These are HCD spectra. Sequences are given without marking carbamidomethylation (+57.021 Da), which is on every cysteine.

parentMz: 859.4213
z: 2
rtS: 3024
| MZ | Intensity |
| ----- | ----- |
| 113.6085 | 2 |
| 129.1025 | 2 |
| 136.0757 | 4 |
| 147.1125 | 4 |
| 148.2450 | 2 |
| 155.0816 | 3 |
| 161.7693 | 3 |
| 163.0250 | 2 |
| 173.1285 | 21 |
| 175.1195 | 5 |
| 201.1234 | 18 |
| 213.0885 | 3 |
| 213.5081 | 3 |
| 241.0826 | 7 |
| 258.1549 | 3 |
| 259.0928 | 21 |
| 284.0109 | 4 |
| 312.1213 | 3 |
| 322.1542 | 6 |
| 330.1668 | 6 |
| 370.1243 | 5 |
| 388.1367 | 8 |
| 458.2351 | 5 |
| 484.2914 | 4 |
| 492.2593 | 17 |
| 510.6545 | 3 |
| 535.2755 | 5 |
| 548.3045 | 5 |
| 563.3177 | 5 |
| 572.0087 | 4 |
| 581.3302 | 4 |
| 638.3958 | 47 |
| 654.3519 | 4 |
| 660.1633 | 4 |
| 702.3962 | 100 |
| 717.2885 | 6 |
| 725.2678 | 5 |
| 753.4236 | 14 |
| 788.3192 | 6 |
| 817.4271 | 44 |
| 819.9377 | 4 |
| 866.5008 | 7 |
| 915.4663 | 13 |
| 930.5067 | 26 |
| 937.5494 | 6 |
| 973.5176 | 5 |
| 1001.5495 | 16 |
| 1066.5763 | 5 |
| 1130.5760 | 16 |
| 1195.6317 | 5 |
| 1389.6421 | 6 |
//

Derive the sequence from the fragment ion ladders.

For the precursor at m/z 859.4213 in charge state 2+, the neutral mass is 1716.828 Da.

The y ladder begins at 19.018 (water plus a proton) and is read from the C-terminus:
y1 175.1195: +156.1017 = R
y2 322.1542: +147.0347 = M(+15.99)
y4 492.2593: +170.1051 = a gap (could be A + V, or G + L/I, in either order)
y6 702.3962: +210.1369 = a gap (could be L/I + P, in either order)
y7 817.4271: +115.0309 = D
y8 930.5067: +113.0796 = L/I
y9 1001.5495: +71.0428 = A
y10 1130.5760: +129.0265 = E
Difference between MH+ and the last y ion: 587.26 = residues left unassigned

The b ladder begins at 1.007 (a proton) and is read from the N-terminus:
b2 201.1234: +200.1161 = a gap (could be L/I + S, or T + V, in either order)
b3 330.1668: +129.0434 = E
b? 717.2885: +387.1217 = residues left unassigned
b? 788.3192: +71.0307 = A

From b 330.1668, y 1130.5760 and the neutral mass: 258.10 = tentatively E + E

Sequence with mass gaps: {200.1161}E{258.10}EALD{210.1369}{170.1051}M(ox)R. Leu and Ile weigh the same, so both are written L.

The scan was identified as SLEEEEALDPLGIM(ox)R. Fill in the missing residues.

200.1161: SL, 200.116 by calculation
258.10: EE, 258.085 by calculation
210.1369: PL, 210.137 by calculation
170.1051: GI, 170.106 by calculation
Calculated mass 1716.824 Da; observed 1716.828 Da.

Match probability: 99%
Fragment annotation: y(1) 175.1195 | y(2) 322.1542 | y(4) 492.2593 | y(6) 702.3962 | y(7) 817.4271 | y(8) 930.5067 | y(9) 1001.5495 | y(10) 1130.5760 | b(2) 201.1234 | b(3) 330.1668 | b(6) 717.2885 | b(7) 788.3192 | y(2)-CH4SO 258.1549 | y(6)-CH4SO 638.3958 | y(7)-CH4SO 753.4236 | y(9)-CH4SO 937.5494 | y(11)-CH4SO 1195.6317 | a(2) 173.1285 | int DP 213.0885 | int EE-H2O 241.0826 | int EE 259.0928 | int EEE-H2O 370.1243 | int EEE 388.1367